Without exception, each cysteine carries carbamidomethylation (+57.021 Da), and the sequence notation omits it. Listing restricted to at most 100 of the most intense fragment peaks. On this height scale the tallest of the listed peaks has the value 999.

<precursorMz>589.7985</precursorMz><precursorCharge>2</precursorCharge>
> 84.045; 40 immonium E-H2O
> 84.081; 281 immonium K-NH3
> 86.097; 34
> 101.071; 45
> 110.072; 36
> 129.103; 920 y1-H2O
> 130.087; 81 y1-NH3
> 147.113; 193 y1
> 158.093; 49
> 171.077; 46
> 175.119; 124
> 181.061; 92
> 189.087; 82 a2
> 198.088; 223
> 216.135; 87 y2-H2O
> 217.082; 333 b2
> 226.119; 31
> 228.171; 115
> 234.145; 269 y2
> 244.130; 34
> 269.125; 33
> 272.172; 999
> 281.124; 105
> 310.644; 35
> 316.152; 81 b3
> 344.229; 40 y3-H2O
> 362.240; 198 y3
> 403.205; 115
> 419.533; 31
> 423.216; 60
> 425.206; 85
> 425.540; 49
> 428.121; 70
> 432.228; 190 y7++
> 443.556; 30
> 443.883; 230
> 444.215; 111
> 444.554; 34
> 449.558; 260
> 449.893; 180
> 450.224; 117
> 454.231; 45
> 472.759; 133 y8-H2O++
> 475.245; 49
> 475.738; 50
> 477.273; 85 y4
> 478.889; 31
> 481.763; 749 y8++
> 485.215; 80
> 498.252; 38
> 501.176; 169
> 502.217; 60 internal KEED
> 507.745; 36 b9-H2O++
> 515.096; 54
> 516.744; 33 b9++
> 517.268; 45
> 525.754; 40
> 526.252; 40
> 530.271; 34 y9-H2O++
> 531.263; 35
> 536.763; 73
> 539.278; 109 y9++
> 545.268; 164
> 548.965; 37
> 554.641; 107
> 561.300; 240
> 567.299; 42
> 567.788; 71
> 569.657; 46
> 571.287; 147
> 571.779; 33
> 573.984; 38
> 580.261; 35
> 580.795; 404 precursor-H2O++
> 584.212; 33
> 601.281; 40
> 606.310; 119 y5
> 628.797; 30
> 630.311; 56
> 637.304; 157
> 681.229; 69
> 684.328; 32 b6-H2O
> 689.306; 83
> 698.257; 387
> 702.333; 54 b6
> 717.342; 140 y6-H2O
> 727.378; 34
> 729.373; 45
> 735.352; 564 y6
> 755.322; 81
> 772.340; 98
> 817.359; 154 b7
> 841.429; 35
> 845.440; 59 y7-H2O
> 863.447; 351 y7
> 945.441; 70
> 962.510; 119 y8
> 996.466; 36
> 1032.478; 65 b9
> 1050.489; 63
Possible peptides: {"TDVKEEDKSK": "99%"}
Error: -0.2 ppm; Intensity explained: 49%; Cleavages seen: 9 of 9; Order not fixed by the main ion series: none

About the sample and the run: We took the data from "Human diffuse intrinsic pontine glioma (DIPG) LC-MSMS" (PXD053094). The sample under study is from Homo sapiens. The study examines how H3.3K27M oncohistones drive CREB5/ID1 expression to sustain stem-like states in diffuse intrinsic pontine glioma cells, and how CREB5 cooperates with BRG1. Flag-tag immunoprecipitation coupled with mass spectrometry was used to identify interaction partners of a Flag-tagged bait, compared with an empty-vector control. Recorded for this sample: material: anti-Flag immunoprecipitate from whole-cell lysate; extract: Flag affinity pull-down, SDS-PAGE gel bands. The peptides result from digestion with trypsin. Note that the data were acquired on Q Exactive HF with HCD fragmentation.